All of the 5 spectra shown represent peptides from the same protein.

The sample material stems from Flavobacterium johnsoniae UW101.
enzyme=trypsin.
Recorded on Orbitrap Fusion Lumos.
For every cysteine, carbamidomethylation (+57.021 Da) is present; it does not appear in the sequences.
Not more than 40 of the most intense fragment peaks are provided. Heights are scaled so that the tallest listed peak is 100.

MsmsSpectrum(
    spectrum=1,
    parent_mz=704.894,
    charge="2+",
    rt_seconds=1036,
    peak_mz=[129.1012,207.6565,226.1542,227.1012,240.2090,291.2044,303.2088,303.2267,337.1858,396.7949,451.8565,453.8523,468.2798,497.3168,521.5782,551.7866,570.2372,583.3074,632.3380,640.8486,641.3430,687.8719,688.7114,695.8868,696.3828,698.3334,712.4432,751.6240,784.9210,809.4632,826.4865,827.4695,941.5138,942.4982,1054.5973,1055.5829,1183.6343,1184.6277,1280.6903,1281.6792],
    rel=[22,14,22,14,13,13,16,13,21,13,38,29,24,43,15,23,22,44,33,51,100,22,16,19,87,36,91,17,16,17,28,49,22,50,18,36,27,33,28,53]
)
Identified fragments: 497.32: y4; 712.44: y6; 826.49: y7; 941.51: y8; 1054.60: y9; 1183.63: y10; 1280.69: y11; 640.85: y11^2; 226.15: b2; 468.28: b4; 583.31: b5; 129.10: y1-H2O; 809.46: y7-NH3; 632.34: y11-NH3^2; 337.19: b3-H2O; 695.89: parent-H2O^2; 696.38: parent-NH3^2; 227.10: int PE; 1184.63: y10 isotope
Top hit: KPEIDNSKPRPK
Conf.: 0.99

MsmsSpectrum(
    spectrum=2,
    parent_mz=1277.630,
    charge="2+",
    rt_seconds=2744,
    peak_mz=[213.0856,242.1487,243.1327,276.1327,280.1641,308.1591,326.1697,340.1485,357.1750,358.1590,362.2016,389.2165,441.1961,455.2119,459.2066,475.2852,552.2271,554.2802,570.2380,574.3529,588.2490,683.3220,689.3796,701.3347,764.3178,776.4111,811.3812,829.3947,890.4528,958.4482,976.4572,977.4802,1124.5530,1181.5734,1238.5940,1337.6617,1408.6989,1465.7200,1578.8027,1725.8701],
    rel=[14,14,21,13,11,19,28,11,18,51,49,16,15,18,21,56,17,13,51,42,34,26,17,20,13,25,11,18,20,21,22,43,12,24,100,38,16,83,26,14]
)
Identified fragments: 362.20: y4; 475.29: y5; 574.35: y6; 689.38: y7; 776.41: y8; 890.45: y9; 977.48: y10; 1124.55: y11; 1181.57: y12; 1238.59: y13; 1337.66: y14; 1408.70: y15; 1465.72: y16; 1578.80: y17; 1725.87: y18; 588.25: b5; 701.33: b6; 829.39: b7; 976.46: b8; 213.09: b2-H2O; 326.17: b3-H2O; 455.21: b4-H2O; 570.24: b5-H2O; 683.32: b6-H2O; 811.38: b7-H2O; 958.45: b8-H2O; 242.15: int IQ; 243.13: int LE; 276.13: int QF; 340.15: int LED-H2O; 357.18: int DIQ; 358.16: int LED; 389.22: int IQF; 459.21: int TLED
Top hit: ETLEDIQFIGAVGGFSNSDVLGSAK
Conf.: 0.99

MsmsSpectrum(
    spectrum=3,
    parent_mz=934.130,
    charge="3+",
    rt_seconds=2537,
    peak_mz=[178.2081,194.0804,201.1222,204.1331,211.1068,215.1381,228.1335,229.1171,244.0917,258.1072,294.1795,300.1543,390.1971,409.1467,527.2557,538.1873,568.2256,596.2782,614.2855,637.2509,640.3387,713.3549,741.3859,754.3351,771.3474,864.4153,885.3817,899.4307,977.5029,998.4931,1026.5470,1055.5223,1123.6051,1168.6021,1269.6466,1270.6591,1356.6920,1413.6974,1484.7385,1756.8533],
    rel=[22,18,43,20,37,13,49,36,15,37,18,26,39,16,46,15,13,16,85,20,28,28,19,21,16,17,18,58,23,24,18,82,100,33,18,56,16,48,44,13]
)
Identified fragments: 204.13: y2; 390.20: y4; 527.26: y5; 614.29: y6; 713.35: y7; 899.43: y8; 998.49: y9; 1055.52: y10; 1168.60: y11; 1269.65: y12; 1356.69: y13; 1413.70: y14; 1484.74: y15; 228.13: b2; 771.35: b7; 596.28: y6-H2O; 211.11: b2-NH3; 568.23: b5-NH3; 754.34: b7-NH3; 885.38: b8-NH3; 201.12: int LS; 215.14: int TL; 244.09: int EN; 258.11: int QE
Top hit: VQENNSVMLSTLAGSTLGVWVSHGEGK
Conf.: 0.99

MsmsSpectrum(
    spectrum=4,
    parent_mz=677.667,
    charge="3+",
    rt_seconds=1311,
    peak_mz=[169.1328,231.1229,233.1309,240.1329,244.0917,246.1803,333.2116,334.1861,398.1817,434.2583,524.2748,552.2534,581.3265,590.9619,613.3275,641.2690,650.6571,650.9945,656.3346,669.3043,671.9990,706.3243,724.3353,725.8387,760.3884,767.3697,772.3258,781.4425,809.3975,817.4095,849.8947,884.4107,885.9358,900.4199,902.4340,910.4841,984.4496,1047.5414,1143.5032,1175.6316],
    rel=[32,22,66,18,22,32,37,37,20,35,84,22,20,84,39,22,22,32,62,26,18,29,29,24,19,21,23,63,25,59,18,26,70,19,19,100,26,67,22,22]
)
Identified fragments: 246.18: y2; 333.21: y3; 434.26: y4; 581.33: y5; 781.44: y7; 910.48: y8; 1047.54: y9; 524.27: y9^2; 1175.63: y10; 760.39: y13^2; 817.41: y14^2; 885.94: y15^2; 590.96: y15^3; 398.18: b3; 641.27: b5; 984.45: b8; 725.84: b12^2; 849.89: b14^2; 334.19: b3-CH4SO; 552.25: b9-H2O^2; 884.41: b15-H2O^2; 233.13: a2; 656.33: parent-CH4SO^3; 244.09: int NE
Top hit: M[Oxidation]LHNESQKHESIFTSVK
Conf.: 0.99

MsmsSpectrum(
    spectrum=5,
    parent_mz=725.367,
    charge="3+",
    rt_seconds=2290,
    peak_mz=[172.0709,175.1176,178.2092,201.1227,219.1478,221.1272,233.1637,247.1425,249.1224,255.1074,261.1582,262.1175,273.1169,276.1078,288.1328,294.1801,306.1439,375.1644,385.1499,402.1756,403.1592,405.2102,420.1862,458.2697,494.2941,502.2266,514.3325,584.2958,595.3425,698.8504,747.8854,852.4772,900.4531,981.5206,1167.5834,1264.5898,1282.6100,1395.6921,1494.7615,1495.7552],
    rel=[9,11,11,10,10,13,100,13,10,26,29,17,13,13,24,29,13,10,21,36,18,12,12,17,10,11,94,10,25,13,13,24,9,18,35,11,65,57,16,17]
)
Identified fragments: 294.18: y2; 494.29: y4; 595.34: y5; 852.48: y7; 981.52: y8; 1167.58: y10; 584.30: y10^2; 1282.61: y11; 1395.69: y12; 1494.76: y13; 747.89: y13^2; 900.45: y16^2; 261.16: b2; 1264.59: y11-H2O; 233.16: a2; 172.07: int NG; 201.12: int SL; 219.15: int FV-CO; 221.13: int TF-CO; 247.14: int FV; 249.12: int TF; 255.11: int NGT-H2O; 262.12: int FN; 273.12: int NGT; 288.13: int GTF-H2O; 306.14: int GTF; 405.21: int GTFV; 420.19: int FNGT; 1495.76: y13 isotope
Top hit: IFNGTFVIDGEEKETSLFK
Conf.: 0.99

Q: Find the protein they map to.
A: Phosphoribosylformylglycinamidine synthase (purL, A5FAQ1).

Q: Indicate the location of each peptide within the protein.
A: IFNGTFVIDGEEKETSLFK (172-190), KPEIDNSKPRPK (961-972), ETLEDIQFIGAVGGFSNSDVLGSAK (1011-1035), MLHNESQKHESIFTSVK (1088-1104), VQENNSVMLSTLAGSTLGVWVSHGEGK (1105-1131).

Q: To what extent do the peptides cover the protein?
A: 100 of 1217 amino acid residues (8%).